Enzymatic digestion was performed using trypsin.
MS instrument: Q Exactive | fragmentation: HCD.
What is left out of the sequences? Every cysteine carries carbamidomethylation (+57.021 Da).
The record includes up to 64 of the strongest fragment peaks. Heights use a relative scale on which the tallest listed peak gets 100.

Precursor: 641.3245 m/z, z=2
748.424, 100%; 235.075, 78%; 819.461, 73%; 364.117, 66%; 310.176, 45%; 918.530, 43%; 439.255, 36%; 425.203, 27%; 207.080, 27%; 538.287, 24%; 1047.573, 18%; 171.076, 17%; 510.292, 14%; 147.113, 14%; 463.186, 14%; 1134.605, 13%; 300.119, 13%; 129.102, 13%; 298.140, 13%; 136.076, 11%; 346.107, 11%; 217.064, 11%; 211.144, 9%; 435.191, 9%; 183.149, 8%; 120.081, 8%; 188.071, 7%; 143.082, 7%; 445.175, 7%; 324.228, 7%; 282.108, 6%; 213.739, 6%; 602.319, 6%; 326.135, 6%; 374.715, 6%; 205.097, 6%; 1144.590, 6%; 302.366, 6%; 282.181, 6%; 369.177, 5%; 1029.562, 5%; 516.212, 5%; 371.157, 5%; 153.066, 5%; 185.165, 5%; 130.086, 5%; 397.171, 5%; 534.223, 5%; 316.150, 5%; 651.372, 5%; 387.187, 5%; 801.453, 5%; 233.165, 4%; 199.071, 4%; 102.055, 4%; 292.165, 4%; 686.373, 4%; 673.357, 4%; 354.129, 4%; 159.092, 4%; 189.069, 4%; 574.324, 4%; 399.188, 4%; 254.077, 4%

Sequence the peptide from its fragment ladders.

Since the precursor at m/z 641.3245 has charge 2+, its neutral mass is 1280.634 Da.

y ions: C-terminus first, starting mass water plus a proton (19.018):
y1 147.113: +128.095 = K
y2 310.176: +163.063 = Y
y3 425.203: +115.027 = D
y4 538.287: +113.084 = L/I
y5 651.372: +113.085 = L/I
y6 748.424: +97.052 = P
y7 819.461: +71.037 = A
y8 918.530: +99.069 = V
y9 1047.573: +129.043 = E
y10 1134.605: +87.032 = S
Step from the last y ion to MH+: 147.04 = M(+15.99)

b series from the N-terminal end, starting value H+ (1.007):
b2 235.075: +234.068 = perhaps M(+15.99) + S (order unknown)
b3 364.117: +129.042 = E
b4 463.186: +99.069 = V
b5 534.223: +71.037 = A

Peptide matched to the spectrum: M[Oxidation]SEVAPIIDYK, computed mass 1280.632 Da. The steps do not tell L from I, so the letters chosen there are not shown by the ladders.

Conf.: 0.99
Matched peaks:
  748.424 y6
  235.075 b2
  819.461 y7
  364.117 b3
  310.176 y2
  918.530 y8
  439.255 internal PIID
  425.203 y3
  207.080 a2
  538.287 y4
  1047.573 y9
  171.076 b2-CH4SO
  147.113 y1
  463.186 b4
  1134.605 y10
  300.119 b3-CH4SO
  129.102 y1-H2O
  298.140 internal SEV-H2O
  136.076 Imm-Y
  346.107 b3-H2O
  217.064 b2-H2O
  211.144 internal PI
  435.191 a4
  183.149 internal PI-CO
  445.175 b4-H2O
  324.228 internal PII
  602.319 internal PIIDY
  374.715 y6²⁺
  282.181 internal API
  1029.562 y9-H2O
  516.212 b5-H2O
  130.086 y1-NH3
  534.223 b5
  316.150 internal SEV
  651.372 y5
  387.187 internal SEVA
  801.453 y7-H2O
  102.055 Imm-E
  292.165 y2-H2O
  399.188 b4-CH4SO